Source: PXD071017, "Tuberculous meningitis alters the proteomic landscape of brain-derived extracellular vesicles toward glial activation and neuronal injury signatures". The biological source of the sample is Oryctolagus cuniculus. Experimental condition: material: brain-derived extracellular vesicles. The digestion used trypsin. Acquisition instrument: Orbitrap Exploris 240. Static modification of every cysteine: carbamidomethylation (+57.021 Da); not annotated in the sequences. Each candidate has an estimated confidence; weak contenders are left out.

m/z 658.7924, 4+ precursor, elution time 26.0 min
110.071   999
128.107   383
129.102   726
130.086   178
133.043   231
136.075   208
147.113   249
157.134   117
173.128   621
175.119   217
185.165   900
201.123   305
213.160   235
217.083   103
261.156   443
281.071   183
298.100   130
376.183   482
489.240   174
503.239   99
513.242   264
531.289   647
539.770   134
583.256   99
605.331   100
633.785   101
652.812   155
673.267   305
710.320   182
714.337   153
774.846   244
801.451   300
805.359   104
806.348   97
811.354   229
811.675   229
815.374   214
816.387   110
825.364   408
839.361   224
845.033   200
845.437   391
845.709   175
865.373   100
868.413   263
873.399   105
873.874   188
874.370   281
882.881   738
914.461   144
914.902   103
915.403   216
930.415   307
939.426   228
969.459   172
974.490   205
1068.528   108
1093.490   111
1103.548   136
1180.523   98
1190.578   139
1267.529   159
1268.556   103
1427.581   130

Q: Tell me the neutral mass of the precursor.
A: First m/z − 1.00728, then × 4: 2631.140 Da.

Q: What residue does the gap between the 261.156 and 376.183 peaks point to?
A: It works out to 115.027, which fits asparagine (N) with deamidation (residue mass 115.027).

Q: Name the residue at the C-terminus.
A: Lysine (K)

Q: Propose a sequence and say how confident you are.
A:
  VTSGVRPGCPGHCSSYGSICHN[Deamidated]GGK (near certain)

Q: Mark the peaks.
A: imm H = 110.071 | y1-H2O = 129.102 | y1-NH3 = 130.086 | imm C(cam) = 133.043 | imm Y = 136.075 | y1 = 147.113 | a2 = 173.128 | b2 = 201.123 | y3 = 261.156 | y4 = 376.183 | y5 = 513.242 | y6 = 673.267 | y23+++ = 811.354 | y24+++ = 845.033 | y8 = 873.399 | b9 = 914.461 | b18-H2O++ = 914.902 | b18-NH3++ = 915.403 | y9 = 930.415 | b11 = 1068.528 | y10 = 1093.490 | y11 = 1180.523 | y12 = 1267.529 | y13 = 1427.581

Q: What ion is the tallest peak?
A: The peak at m/z 110.071 is the ion imm H, which here means the immonium ion of histidine.

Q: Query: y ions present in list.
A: y1, y3, y4, y5, y6, y8, y9, y10, y11, y12, y13, y23 and y24.